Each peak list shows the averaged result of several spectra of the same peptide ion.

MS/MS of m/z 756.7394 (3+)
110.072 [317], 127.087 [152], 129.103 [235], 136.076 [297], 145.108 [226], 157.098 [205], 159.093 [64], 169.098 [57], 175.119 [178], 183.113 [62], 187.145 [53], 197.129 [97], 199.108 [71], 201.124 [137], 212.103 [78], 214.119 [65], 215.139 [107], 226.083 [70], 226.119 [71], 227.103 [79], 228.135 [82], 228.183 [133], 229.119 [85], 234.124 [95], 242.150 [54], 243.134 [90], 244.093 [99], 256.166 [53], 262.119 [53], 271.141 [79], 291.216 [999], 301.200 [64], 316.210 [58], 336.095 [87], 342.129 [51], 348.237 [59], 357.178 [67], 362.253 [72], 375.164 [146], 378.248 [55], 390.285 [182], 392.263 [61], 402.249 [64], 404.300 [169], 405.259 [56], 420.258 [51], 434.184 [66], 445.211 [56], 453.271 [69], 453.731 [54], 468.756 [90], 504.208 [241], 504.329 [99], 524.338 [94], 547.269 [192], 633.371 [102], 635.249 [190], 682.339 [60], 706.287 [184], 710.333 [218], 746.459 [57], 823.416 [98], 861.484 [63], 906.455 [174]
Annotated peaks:
291.216 y1
390.285 y2
504.329 y3
633.371 y4
746.459 y5
861.484 y6
434.184 b2
547.269 b3
710.333 b4
823.416 b5
906.455 b6-18
682.339 a4
357.178 int(LQD)
136.076 imm. Y
145.108 cleaved tag
Best match: (+144.10)-EC(+57.02)LYLTIELQDIENVK(+144.10) (high, 99%)
Modifications: an iTRAQ 4-plex tag on the N-terminus, carbamidomethylation on C2 and an iTRAQ 4-plex tag on K16; Molecular formula: C95[13C]6H166N22[15N]2O32S; Explained intensity: 37%; Order not shown by the fragments: E1-C2, T6-Q10

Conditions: The material is from Plasmodium falciparum. The method of fragmentation was HCD.